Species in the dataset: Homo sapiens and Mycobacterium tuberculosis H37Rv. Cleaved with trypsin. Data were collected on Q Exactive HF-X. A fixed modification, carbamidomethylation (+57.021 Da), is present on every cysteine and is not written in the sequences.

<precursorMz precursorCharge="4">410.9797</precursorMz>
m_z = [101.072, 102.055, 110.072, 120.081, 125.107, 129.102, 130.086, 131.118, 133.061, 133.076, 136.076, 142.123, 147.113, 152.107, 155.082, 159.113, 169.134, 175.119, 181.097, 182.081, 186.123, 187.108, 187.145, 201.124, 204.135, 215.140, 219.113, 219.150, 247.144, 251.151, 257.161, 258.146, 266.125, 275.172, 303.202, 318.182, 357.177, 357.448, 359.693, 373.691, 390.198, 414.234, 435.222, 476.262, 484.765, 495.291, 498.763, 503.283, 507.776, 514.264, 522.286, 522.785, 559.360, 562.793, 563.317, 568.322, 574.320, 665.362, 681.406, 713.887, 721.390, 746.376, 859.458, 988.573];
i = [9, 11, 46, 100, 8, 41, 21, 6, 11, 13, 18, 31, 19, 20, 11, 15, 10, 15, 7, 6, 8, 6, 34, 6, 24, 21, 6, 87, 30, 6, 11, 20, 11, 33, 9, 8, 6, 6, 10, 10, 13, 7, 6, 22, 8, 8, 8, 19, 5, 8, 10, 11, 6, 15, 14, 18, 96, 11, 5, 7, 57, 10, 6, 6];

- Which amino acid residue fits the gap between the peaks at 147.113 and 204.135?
  Observed difference: 57.022. Matching residue: glycine (G). Residue mass: 57.021.

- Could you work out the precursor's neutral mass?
  The calculation (m/z − 1.00728) × 4 returns 1639.890 Da.

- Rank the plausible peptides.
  {"LTPGFHGLHIHQVGK": "99%"}

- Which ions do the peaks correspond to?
  147.11 y1 | 204.14 y2 | 303.20 y3 | 152.11 y3++ | 568.32 y5 | 681.41 y6 | 988.57 y9 | 563.32 y10++ | 665.36 y12++ | 713.89 y13++ | 476.26 y13+++ | 357.45 y13++++ | 215.14 b2 | 129.10 y1-H2O | 130.09 y1-NH3 | 186.12 y2-H2O | 187.11 y2-NH3 | 414.23 y4-NH3 | 187.15 a2 | 101.07 imm. Q | 110.07 imm. H | 120.08 imm. F